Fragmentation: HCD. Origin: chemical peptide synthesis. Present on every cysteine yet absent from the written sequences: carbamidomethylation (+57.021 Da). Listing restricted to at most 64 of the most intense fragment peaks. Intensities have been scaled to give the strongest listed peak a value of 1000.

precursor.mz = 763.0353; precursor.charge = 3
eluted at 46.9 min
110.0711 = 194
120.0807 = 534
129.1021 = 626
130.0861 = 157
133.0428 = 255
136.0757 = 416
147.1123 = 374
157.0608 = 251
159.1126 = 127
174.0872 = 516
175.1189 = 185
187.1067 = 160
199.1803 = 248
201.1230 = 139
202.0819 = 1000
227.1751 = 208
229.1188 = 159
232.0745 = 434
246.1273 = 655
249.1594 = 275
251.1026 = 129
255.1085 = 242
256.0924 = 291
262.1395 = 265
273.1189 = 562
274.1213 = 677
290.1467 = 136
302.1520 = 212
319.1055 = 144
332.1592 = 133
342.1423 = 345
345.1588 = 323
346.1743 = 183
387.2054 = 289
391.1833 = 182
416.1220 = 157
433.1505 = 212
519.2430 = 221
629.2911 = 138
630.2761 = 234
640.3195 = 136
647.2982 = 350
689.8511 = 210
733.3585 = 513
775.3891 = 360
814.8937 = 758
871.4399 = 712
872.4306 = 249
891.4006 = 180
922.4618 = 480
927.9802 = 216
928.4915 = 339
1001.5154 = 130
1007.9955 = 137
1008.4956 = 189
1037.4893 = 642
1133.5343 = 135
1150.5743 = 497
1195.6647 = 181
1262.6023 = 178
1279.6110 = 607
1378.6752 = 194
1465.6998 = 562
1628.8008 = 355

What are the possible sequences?
1) NSACIIYSVELDFKQQEDK, 99%

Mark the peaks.
120.0807 [F immonium], 129.1021 [y1-H2O], 130.0861 [y1-NH3], 133.0428 [C(cam) immonium], 136.0757 [Y immonium], 147.1123 [y1], 159.1126 [int(SV-CO)], 174.0872 [a2], 187.1067 [int(SV)], 199.1803 [int(II-CO)], 201.1230 [int(VE-CO)], 202.0819 [b2], 227.1751 [int(II)], 229.1188 [int(VE)], 232.0745 [int(AC)], 246.1273 [int(CI-CO)], 251.1026 [int(YS)], 255.1085 [b3-H2O], 256.0924 [b3-NH3], 262.1395 [y2], 273.1189 [b3], 274.1213 [int(CI)], 319.1055 [int(SAC)], 345.1588 [int(ACI)], 387.2054 [int(CII)], 391.1833 [y3], 416.1220 [b4-NH3], 433.1505 [b4], 519.2430 [y4], 629.2911 [y5-H2O], 630.2761 [y5-NH3], 640.3195 [y10(2+)], 647.2982 [y5], 689.8511 [y11(2+)], 733.3585 [y12(2+)], 775.3891 [y6], 814.8937 [y13(2+)], 871.4399 [y14(2+)], 891.4006 [b8-H2O], 922.4618 [y7], 927.9802 [y15(2+)], 1007.9955 [y16(2+)], 1008.4956 [b9], 1037.4893 [y8], 1133.5343 [y9-NH3], 1150.5743 [y9], 1262.6023 [y10-NH3], 1279.6110 [y10], 1378.6752 [y11], 1465.6998 [y12], 1628.8008 [y13]